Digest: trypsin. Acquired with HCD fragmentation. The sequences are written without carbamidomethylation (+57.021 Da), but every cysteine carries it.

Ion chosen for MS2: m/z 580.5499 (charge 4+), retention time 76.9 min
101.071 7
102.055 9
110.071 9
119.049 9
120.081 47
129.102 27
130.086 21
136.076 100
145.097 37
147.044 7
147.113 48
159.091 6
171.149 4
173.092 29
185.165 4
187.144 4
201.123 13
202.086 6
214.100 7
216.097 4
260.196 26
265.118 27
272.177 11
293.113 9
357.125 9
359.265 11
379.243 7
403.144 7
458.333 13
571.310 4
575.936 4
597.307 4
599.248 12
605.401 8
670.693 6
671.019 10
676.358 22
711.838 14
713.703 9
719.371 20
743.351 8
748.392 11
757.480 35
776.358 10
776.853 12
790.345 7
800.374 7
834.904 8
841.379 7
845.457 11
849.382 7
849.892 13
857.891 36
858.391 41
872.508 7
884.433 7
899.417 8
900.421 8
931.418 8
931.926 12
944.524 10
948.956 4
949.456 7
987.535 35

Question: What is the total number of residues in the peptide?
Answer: Its length is 19 residues.

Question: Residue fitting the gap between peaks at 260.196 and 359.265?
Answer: Peak-to-peak difference 99.069; matches valine (V), residue mass 99.068.

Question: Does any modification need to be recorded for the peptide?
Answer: None to report.

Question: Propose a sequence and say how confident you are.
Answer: YEEEAHRRATLENDFVVLK (confidence 99%)

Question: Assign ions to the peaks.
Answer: imm(Y) 136.076 | y1 147.113 | imm(F) 120.081 | b14²⁺+i 858.391 | internal AT-CO 145.097 | b14²⁺ 857.891 | internal AT 173.092 | y1-H2O 129.102 | a2 265.118 | y2 260.196 | y17³⁺ 676.358 | y1-NH3 130.086 | y18³⁺ 719.371 | y4 458.333 | b15²⁺+i 931.926 | y3 359.265 | b2 293.113 | imm(H) 110.071 | imm(E) 102.055 | b12²⁺ 743.351 | b15²⁺ 931.418 | y5 605.401 | b13²⁺ 800.374 | b14-NH3²⁺ 849.382

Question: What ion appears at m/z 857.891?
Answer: Peak m/z 857.891 -> b14²⁺: the first 14 residues (YEEEAHRRATLEND), charge 2+.